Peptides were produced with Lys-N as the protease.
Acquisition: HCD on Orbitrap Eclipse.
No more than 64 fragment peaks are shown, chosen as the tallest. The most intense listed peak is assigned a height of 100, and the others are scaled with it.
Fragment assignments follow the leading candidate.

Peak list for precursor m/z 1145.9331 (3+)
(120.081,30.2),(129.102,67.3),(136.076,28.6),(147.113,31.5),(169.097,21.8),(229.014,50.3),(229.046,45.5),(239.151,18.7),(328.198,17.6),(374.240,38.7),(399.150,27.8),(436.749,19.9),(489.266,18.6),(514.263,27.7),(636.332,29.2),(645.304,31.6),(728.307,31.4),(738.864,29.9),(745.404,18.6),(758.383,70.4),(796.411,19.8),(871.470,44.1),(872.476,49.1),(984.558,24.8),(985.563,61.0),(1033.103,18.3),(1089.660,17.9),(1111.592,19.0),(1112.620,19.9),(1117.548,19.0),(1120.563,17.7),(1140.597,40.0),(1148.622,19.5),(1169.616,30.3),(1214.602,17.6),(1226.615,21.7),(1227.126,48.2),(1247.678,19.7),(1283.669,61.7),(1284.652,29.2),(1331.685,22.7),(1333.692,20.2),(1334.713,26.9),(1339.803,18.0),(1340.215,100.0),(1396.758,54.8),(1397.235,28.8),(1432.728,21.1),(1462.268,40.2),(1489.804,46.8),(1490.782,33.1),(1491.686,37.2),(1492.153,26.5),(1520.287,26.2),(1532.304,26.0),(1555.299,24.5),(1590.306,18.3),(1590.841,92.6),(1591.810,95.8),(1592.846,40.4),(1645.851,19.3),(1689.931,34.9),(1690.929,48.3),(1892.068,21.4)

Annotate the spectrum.
y1+ at 147.113, y3+ at 374.240, y4+ at 489.266, y5+ at 636.332, y11+ at 1333.692, y13+ at 1489.804, y13++ at 745.404, y14+ at 1590.841, y15+ at 1689.931, y20++ at 1111.592, y22++ at 1226.615, y29++ at 1590.306, b3+ at 328.198, b5+ at 514.263, b6+ at 645.304, b7+ at 758.383, b8+ at 871.470, b9+ at 984.558, b11+ at 1214.602, y1-H2O+ at 129.102, y30-NH3++ at 1645.851, b2-H2O+ at 239.151, b2-H2O++ at 120.081, b8+ iso1 at 872.476, y22++ iso1 at 1227.126, y15+ iso1 at 1690.929

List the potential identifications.
KQAADMILLDDNFASIVTGVEEGRLIFDNLK
Match probability: 0.99
Next best: none found